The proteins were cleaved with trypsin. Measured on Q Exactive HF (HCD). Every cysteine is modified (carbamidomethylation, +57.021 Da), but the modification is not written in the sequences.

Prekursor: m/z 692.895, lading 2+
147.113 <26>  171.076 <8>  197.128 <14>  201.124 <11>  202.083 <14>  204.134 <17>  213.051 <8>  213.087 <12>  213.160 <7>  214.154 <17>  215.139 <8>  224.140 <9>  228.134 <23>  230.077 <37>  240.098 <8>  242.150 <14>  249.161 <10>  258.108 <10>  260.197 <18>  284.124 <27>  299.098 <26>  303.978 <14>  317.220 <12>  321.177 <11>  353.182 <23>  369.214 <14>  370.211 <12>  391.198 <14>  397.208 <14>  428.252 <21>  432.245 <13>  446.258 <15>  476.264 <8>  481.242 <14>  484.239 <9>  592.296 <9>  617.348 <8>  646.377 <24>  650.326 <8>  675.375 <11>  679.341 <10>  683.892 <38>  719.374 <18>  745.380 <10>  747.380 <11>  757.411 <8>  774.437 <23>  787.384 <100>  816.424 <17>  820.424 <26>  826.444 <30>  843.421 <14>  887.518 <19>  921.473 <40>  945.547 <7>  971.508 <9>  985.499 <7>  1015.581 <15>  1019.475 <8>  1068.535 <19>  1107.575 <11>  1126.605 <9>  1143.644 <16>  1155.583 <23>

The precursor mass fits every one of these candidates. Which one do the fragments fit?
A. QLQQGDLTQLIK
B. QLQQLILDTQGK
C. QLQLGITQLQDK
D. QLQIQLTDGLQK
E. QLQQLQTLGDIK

Answer: E

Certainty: 0.99
Fragment matches: y1+ 147.11 | a2+ 214.15 | b2-H2O+ 224.14 | b2+ 242.15 | y2+ 260.20 | b3-NH3+ 353.18 | b3+ 370.21 | y4+ 432.25 | b4-NH3+ 481.24 | y6+ 646.38 | precursor-H2O++ 683.89 | y7-NH3+ 757.41 | y7+ 774.44 | y8+ 887.52 | y9+ 1015.58 | b10-H2O+ 1107.58 | y10-NH3+ 1126.61 | y10+ 1143.64
Another precursor seems to contribute: NDSFTTCIELGK (2+), giving y2+ 204.13 | b2+ 230.08 | y3+ 317.22 | y4+ 446.26 | y6+ 719.37 | y7+ 820.42 | y8+ 921.47 | y9+ 1068.54